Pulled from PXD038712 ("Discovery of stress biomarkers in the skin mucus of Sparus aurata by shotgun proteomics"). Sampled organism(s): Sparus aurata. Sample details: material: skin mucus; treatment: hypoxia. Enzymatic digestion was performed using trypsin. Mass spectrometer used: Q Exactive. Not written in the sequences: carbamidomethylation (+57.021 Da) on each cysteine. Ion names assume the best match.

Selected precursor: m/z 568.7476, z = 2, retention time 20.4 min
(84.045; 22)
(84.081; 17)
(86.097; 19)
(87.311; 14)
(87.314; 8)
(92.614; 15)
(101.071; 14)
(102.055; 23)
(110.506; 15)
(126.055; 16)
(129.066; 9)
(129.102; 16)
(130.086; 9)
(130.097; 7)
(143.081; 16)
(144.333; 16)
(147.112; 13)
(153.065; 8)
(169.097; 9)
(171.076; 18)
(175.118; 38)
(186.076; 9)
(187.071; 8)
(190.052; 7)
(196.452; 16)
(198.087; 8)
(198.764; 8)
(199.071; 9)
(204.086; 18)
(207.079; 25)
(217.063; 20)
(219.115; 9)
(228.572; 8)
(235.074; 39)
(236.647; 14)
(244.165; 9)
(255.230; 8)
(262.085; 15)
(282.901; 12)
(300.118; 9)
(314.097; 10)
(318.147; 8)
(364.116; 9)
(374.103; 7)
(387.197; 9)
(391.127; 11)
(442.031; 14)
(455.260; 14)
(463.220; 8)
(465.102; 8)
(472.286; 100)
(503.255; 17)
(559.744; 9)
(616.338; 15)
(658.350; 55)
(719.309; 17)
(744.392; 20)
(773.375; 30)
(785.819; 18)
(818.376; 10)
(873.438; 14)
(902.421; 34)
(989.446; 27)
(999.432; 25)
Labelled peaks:
84.045 → immonium E-H2O
102.055 → immonium E
171.076 → b2-CH4SO
175.118 → y1
207.079 → a2
217.063 → b2-H2O
235.074 → b2
300.118 → b3-CH4SO
364.116 → b3
455.260 → y4-NH3
472.286 → y4
559.744 → precursor-H2O++
658.350 → y6
773.375 → y7
902.421 → y8
989.446 → y9
Proposed sequence: M(ox)SEDGEPTVR
Confidence: secure
Modified residues: oxidation on M1
Elemental formula: C44H73N13O20S
Matched intensity: 45%
Measured neutral mass: 1135.481 Da
Further peaks fit a co-eluting peptide: M(ox)NEQLQAER (2+, m/z 567.76): b2 262.085, b3 391.127, y4 503.255, y5 616.338, y7 873.438